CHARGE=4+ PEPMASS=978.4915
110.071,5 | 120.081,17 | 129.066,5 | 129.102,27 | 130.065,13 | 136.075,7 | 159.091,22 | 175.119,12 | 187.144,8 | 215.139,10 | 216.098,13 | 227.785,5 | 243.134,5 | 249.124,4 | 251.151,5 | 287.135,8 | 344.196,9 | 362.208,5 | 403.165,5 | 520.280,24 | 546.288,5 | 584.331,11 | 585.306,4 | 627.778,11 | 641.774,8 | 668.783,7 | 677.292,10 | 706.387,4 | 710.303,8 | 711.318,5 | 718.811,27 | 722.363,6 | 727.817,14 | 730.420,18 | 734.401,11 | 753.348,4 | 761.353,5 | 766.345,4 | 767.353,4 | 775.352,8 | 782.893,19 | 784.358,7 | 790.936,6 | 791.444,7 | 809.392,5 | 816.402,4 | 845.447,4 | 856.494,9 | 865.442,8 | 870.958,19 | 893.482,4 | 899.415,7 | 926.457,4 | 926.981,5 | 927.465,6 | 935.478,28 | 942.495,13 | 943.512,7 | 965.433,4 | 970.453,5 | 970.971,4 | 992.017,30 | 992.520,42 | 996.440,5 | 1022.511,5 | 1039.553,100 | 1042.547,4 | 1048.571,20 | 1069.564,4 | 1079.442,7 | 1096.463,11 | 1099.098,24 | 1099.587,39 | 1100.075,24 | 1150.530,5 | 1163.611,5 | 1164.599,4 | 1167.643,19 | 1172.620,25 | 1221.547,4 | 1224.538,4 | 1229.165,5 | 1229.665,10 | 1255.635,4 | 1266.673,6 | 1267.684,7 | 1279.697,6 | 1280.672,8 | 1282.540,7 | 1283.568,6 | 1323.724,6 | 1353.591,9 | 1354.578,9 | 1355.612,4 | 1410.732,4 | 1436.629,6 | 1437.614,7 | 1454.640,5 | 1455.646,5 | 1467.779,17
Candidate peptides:
- TNAANIHSGDDWATLFTLLEC[Carbamidomethyl]IGSGVKPPDALQATAR: 99%
Calculated mass: 3909.9320 Da
Source protein: Golgi-specific brefeldin A-resistance guanine nucleotide exchange factor 1 (Gbf1, Q6DFZ1)
Residues: 1252-1288
Protein's organism: Mus musculus
Observed mass: 3909.937 Da
Assigned peaks: 110.071 imm H; 120.081 imm F; 159.091 imm W; 175.119 y1; 187.144 internal TL-CO; 215.139 internal TL; 216.098 b2; 243.134 internal LE; 249.124 internal FT; 251.151 internal IH; 287.135 b3; 344.196 internal TLF-H2O; 362.208 internal TLF; 403.165 internal LEC[Carbamidomethyl]; 520.280 y10 2+; 584.331 y11 2+; 585.306 b6; 641.774 b12 2+; 668.783 b13-NH3 2+; 677.292 b13 2+; 718.811 b14-H2O 2+; 722.363 b7; 727.817 b14 2+; 730.420 y7; 734.401 y15 2+; 775.352 b15-H2O 2+; 784.358 b15 2+; 790.936 y16 2+; 791.444 y16 2+ 13C; 809.392 b8; 845.447 y8; 870.958 y17 2+; 899.415 b17-H2O 2+; 926.457 y18-H2O 2+; 926.981 y18-NH3 2+; 935.478 y18 2+; 942.495 y9; 992.017 y19 2+; 992.520 y19 2+ 13C; 1022.511 y10-NH3; 1039.553 y10; 1048.571 y20 2+; 1079.442 b11-NH3; 1096.463 b11; 1099.098 y21 2+; 1163.611 y22-H2O 2+; 1167.643 y11; 1172.620 y22 2+; 1229.165 y23 2+; 1229.665 y23 2+ 13C; 1279.697 y24 2+; 1282.540 b12; 1323.724 y13; 1353.591 b13; 1436.629 b14-H2O; 1437.614 b14-NH3; 1454.640 b14; 1455.646 b14 13C; 1467.779 y15

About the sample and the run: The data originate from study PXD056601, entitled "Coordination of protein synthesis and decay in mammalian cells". Species sampled: Mus musculus. Digestion protease: trypsin. Recorded with HCD fragmentation (instrument: Orbitrap Exploris 480).